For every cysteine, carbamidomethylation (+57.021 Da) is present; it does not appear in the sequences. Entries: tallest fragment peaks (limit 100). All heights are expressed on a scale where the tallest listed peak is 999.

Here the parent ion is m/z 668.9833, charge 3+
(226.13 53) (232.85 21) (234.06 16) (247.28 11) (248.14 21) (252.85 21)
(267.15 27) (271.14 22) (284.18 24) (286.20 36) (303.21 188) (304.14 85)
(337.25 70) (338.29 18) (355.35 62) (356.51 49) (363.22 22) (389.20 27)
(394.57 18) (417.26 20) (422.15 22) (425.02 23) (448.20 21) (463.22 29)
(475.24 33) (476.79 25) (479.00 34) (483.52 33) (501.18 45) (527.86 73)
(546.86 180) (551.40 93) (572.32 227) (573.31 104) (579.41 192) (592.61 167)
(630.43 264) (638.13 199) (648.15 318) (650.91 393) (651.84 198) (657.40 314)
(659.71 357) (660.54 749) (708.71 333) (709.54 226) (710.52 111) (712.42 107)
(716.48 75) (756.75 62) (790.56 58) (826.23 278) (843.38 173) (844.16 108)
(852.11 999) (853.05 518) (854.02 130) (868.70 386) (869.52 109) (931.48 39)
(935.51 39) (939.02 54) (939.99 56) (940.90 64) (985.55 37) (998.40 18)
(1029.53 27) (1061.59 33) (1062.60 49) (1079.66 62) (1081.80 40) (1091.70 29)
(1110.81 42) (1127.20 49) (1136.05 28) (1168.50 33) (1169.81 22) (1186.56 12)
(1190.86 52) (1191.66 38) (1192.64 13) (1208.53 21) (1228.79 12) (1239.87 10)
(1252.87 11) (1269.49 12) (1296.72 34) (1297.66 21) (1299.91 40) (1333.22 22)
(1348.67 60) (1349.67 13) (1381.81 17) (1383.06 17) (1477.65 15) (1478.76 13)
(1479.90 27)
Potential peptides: {"KPEPQQDEESKHPGDQR": "confident"}
Molecular formula: C82H129N27O32
Precursor mass error: -0.8 ppm
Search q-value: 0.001
Protein: Ubiquitin carboxyl-terminal hydrolase 36 (Usp36, B1AQJ2)
Precursor neutral mass: 2003.928 Da
Explained peaks: b15 2+ at 852.11, b6 or b12-H2O 2+ at 708.71, y14 2+ at 826.23, y5 at 572.32, y2 at 303.21, y5 iso1 at 573.31, y14 3+ at 551.40, b3-H2O at 337.25, y16 2+ at 939.02, b2 at 226.13, b11 at 1296.72, y4 at 475.24, b10 at 1168.50, b8 2+ at 476.79

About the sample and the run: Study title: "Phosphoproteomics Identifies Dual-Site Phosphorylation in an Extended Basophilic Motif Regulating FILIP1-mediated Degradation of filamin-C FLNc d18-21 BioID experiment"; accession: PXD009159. Derived from Mus musculus. The study asks which proteins lie close to the filamin-C (FLNc) Ig-like domains 18-21, including its unique insert, in contracting mouse myotubes, using quantitative BioID. SILAC-labelled C2 myotubes expressing BirA* alone, BirA*-FLNc d18-21 with biotin, or BirA*-FLNc d18-21 without biotin were mixed 1:1:1 before streptavidin pull-down. Recorded for this sample: strain: C2; material: myotubes; treatment: electrical pulse stimulation 4 h; time: differentiation day 4; extract: streptavidin pull-down of biotinylated proteins; mixed conditions: BirA* control, BirA*-FLNc d18-21 with biotin, BirA*-FLNc d18-21 without biotin. Proteins were cut into peptides with trypsin. The data come from LTQ Orbitrap Elite. Fragment m/z values are accurate only to about 0.5.